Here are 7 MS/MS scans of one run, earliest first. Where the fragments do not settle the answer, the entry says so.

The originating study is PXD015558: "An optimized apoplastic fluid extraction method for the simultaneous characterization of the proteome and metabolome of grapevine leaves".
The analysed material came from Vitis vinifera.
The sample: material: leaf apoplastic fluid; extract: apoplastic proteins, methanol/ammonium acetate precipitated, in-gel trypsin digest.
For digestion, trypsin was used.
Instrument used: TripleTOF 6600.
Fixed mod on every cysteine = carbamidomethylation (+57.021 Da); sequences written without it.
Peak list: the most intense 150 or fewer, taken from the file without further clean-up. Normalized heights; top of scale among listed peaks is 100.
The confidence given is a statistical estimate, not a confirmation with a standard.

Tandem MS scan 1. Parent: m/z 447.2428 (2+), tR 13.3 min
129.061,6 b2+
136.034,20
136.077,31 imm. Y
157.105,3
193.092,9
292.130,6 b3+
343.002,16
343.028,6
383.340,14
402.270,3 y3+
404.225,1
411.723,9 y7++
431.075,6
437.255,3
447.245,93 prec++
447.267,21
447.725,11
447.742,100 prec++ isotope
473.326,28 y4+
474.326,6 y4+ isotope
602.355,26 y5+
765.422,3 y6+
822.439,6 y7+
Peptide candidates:
* AGYEAVRK (0.90)
Elemental formula: C39H64N12O12
Theoretical neutral mass: 892.4767 Da
Matched intensity: 74%
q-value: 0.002

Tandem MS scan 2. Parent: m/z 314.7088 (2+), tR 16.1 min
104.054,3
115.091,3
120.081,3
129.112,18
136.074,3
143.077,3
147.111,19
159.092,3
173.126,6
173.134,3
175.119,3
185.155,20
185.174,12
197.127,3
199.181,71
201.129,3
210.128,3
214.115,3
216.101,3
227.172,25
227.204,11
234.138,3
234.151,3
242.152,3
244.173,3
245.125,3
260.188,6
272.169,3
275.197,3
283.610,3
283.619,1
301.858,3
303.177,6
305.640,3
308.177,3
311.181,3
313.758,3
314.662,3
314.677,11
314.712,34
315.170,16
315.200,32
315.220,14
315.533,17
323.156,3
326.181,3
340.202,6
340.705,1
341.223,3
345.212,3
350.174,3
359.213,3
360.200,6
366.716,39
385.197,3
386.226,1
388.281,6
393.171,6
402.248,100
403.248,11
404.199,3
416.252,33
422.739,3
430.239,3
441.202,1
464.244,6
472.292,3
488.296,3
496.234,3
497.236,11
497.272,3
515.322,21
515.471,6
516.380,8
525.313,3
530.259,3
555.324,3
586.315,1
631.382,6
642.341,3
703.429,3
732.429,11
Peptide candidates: none found

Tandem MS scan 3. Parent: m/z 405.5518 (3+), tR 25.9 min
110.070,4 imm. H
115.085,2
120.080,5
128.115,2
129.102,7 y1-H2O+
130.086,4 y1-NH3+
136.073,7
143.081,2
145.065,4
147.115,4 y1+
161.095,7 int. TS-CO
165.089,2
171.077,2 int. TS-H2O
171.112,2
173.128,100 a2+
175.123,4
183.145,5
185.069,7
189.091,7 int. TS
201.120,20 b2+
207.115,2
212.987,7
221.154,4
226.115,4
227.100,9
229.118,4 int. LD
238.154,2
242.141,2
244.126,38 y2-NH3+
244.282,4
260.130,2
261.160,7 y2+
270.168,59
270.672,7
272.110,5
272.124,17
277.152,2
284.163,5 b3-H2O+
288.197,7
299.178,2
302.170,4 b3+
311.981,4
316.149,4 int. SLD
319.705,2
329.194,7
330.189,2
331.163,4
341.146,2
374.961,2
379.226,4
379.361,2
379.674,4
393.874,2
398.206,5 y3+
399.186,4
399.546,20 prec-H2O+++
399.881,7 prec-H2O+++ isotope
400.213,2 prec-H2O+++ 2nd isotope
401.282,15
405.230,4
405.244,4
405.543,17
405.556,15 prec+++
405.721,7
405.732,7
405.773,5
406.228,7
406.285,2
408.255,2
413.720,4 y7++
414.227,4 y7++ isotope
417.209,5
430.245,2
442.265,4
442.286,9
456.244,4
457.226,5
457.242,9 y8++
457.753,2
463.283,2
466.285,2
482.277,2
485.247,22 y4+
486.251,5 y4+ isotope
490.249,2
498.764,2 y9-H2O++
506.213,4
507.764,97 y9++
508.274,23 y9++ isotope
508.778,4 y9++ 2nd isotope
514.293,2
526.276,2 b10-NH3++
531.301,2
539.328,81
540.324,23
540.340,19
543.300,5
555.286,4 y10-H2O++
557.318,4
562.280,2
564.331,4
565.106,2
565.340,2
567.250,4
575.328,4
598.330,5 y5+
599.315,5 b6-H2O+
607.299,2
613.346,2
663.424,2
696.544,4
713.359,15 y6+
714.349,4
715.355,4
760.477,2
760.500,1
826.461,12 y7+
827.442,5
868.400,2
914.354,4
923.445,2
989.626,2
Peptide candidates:
* SLTSLDLSHNK (0.98)
Elemental formula: C51H87N15O19
Theoretical neutral mass: 1213.6303 Da
Matched intensity: 48%
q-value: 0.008

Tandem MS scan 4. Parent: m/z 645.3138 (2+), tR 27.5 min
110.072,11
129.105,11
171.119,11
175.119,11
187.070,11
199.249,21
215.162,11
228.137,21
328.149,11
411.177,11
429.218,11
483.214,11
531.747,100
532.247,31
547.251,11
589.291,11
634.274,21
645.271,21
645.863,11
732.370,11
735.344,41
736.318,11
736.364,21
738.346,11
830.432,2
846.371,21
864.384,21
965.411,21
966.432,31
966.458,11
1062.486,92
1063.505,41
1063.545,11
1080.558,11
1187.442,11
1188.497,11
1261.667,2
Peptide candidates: unknown

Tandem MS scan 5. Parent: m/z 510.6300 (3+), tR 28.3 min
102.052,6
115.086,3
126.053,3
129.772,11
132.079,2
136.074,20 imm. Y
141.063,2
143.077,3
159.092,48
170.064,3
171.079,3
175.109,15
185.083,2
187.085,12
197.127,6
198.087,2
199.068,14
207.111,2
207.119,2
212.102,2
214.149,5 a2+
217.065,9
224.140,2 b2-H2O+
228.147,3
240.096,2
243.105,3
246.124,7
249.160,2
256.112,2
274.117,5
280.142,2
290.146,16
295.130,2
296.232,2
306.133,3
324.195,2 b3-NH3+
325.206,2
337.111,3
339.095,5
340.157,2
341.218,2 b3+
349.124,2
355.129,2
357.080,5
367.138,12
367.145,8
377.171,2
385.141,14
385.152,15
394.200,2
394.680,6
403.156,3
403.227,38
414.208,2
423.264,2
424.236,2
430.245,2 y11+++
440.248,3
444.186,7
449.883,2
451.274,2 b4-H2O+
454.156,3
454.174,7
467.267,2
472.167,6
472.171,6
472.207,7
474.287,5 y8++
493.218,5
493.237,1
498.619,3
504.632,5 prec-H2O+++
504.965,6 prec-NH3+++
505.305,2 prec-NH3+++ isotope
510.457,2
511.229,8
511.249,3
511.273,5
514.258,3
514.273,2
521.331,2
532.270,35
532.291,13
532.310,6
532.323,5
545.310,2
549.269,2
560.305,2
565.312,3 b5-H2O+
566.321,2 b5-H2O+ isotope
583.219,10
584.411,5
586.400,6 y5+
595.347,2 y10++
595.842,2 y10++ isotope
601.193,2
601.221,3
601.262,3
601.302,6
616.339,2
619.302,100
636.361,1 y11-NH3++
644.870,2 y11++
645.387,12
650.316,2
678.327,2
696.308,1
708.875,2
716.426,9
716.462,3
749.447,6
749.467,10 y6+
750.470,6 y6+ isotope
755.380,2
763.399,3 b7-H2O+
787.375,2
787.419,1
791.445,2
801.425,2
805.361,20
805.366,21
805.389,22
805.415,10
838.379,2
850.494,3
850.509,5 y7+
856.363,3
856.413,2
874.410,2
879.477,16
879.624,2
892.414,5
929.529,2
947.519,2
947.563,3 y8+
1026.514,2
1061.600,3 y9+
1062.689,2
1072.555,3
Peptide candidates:
* QIVQNPTYIVRAK (0.80)

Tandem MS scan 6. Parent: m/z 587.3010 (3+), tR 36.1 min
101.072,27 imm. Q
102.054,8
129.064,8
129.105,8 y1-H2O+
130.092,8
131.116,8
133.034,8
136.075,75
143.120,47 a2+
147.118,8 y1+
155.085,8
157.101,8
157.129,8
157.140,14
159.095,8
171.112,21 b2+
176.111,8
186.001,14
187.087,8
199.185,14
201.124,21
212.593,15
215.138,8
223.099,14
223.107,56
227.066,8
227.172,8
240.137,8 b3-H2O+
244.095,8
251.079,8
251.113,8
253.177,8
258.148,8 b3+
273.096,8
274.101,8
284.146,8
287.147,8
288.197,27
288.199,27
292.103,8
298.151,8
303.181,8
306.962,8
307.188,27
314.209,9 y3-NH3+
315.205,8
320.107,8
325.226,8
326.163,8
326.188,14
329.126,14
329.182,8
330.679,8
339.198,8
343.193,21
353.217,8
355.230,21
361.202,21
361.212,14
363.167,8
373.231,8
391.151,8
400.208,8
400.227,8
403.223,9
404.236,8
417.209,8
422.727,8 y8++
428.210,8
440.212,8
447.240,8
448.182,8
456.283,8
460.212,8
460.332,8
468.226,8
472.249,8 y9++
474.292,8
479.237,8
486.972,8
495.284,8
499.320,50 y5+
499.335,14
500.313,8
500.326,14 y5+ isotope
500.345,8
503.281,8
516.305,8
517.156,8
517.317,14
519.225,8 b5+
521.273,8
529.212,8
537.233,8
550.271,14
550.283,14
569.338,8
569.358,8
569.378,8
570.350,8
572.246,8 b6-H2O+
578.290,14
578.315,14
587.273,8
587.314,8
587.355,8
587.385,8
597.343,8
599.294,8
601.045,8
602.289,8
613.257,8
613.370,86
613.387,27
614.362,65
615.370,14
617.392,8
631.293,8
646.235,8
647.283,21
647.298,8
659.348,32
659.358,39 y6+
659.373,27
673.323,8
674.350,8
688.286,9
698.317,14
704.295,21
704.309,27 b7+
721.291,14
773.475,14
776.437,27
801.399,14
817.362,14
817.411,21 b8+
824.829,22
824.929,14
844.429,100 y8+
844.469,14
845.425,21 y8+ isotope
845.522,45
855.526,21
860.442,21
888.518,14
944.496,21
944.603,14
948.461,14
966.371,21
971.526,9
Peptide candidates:
* GISCTANIVGQCPAALK (0.90)
Elemental formula: C73H126N22O24S2
Theoretical neutral mass: 1758.8757 Da
Matched intensity: 20%
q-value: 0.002
From protein: Thaumatin-like protein (VITISV_023047, A5BS69)
Protein positions: 143-159
Organism: Vitis vinifera

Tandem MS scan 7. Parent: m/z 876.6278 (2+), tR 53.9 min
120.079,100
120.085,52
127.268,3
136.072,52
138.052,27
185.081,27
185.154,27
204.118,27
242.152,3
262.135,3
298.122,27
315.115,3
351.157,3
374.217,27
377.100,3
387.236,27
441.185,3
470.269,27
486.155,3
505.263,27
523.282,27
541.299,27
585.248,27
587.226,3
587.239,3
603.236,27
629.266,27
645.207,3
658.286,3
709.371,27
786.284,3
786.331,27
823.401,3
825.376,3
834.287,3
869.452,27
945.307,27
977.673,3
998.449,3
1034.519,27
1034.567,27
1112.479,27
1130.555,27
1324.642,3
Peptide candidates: unassigned